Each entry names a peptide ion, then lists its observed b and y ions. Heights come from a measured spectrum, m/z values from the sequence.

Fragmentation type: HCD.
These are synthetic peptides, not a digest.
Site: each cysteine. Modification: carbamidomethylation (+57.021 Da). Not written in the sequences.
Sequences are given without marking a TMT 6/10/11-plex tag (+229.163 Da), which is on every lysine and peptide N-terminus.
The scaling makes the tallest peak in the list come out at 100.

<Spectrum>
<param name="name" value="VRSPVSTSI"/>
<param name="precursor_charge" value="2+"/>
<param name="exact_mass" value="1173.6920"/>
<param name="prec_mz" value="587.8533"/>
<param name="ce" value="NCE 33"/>
<mz>132.1019 219.1339 320.1816 329.2386 384.7501 407.2137 428.2661 478.7899 485.3397 522.3060 572.3718 603.3348 690.3668 768.4929 846.4680 855.5250 956.5726 1043.6046</mz>
<intensity>8 38 5 5 16 3 21 50 5 100 8 8 2 11 6 11 13 7</intensity>
<ann>"y1" "y2" "y3" "b1" "b5²⁺" "y4" "b6²⁺" "b7²⁺" "b2" "b8²⁺" "b3" "y6" "y7" "b5" "y8" "b6" "b7" "b8"</ann>
</Spectrum>

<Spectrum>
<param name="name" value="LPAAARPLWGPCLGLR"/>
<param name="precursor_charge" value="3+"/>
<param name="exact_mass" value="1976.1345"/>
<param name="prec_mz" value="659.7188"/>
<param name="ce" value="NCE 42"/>
<mz>175.1190 288.2030 343.2543 345.2245 358.1996 405.2634 440.3070 453.7898 458.3085 510.3318 511.3441 582.3813 584.8184 603.3715 618.3392 631.8822 653.4184 662.8690 680.4086 698.3875 715.3920 733.9061 760.4239 769.4246 772.4134 816.9659 817.9510 845.4767 958.4927 1071.5768 1168.6295</mz>
<intensity>73 3 100 8 4 19 5 2 9 5 24 35 2 7 5 29 11 2 2 5 15 3 9 4 34 1 47 6 20 5 41</intensity>
<ann>"y1" "y2" "b1" "y3" "y6²⁺" "b6²⁺" "b2" "b7²⁺" "y4" "b8²⁺" "b3" "b4" "y10²⁺" "b9²⁺" "y5" "b10²⁺" "b5" "y11²⁺" "b11²⁺" "y12²⁺" "y6" "y13²⁺" "b12²⁺" "y14²⁺" "y7" "b13²⁺" "y15²⁺" "b14²⁺" "y8" "y9" "y10"</ann>
</Spectrum>

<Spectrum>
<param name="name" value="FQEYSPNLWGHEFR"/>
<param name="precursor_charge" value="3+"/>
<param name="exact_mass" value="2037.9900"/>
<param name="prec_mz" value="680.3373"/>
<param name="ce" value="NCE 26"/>
<mz>175.1190 294.6481 322.1874 323.1588 377.2386 416.1985 451.2299 472.7405 505.2972 578.2883 588.2889 621.8044 634.3398 645.3104 797.4031 831.3896 884.4351 944.4737 1058.5166 1095.5309 1155.5695 1208.6149</mz>
<intensity>18 14 18 10 7 23 9 10 9 65 16 6 38 83 30 75 100 16 11 34 32 24</intensity>
<ann>"y1" "y4²⁺" "y2" "y5²⁺" "b1" "y6²⁺" "y3" "y7²⁺" "b2" "y9²⁺" "y4" "y10²⁺" "b3" "y5" "b4" "y6" "b5" "y7" "y8" "b7" "y9" "b8"</ann>
</Spectrum>

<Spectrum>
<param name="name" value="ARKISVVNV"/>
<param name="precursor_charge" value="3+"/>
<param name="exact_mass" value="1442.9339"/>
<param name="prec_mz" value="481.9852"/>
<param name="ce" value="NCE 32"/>
<mz>118.0863 229.1579 232.1292 331.1976 407.7868 464.3288 507.8448 557.3790 606.9133 663.9348</mz>
<intensity>28 3 41 3 5 5 18 77 95 100</intensity>
<ann>"y1" "b2²⁺" "y2" "y3" "b3²⁺" "b4²⁺" "b5²⁺" "b6²⁺" "b7²⁺" "b8²⁺"</ann>
</Spectrum>

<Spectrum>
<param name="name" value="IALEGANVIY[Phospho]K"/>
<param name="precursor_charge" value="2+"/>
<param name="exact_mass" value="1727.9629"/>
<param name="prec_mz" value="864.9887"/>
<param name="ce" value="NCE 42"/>
<mz>343.2543 376.2757 414.2914 527.3754 619.3054 656.4180 713.4395 732.3895 784.4766 831.4579 898.5195 945.5008 997.5880 1073.5593 1110.6720 1315.6860</mz>
<intensity>91 67 100 43 42 36 26 24 19 10 39 7 16 8 8 4</intensity>
<ann>"b1" "y1" "b2" "b3" "y2" "b4" "b5" "y3" "b6" "y4" "b7" "y5" "b8" "y7" "b9" "y9"</ann>
</Spectrum>

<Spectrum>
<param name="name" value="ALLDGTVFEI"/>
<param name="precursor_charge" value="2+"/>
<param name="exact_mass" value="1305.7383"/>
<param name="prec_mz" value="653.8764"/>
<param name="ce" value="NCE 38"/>
<mz>132.1019 261.1445 301.2073 408.2129 414.2914 527.3754 642.4024 699.4238 800.4716 899.5400 1046.6084 1175.6510</mz>
<intensity>7 5 10 3 19 23 39 24 100 52 7 3</intensity>
<ann>"y1" "y2" "b1" "y3" "b2" "b3" "b4" "b5" "b6" "b7" "b8" "b9"</ann>
</Spectrum>

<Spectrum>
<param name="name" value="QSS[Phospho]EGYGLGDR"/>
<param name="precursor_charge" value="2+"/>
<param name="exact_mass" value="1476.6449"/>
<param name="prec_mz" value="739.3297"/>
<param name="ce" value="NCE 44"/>
<mz>175.1190 290.1459 347.1674 358.2288 445.2608 460.2514 517.2729 680.3362 737.3577 866.4003</mz>
<intensity>100 4 8 46 15 5 9 3 26 4</intensity>
<ann>"y1" "y2" "y3" "b1" "b2" "y4" "y5" "y6" "y7" "y8"</ann>
</Spectrum>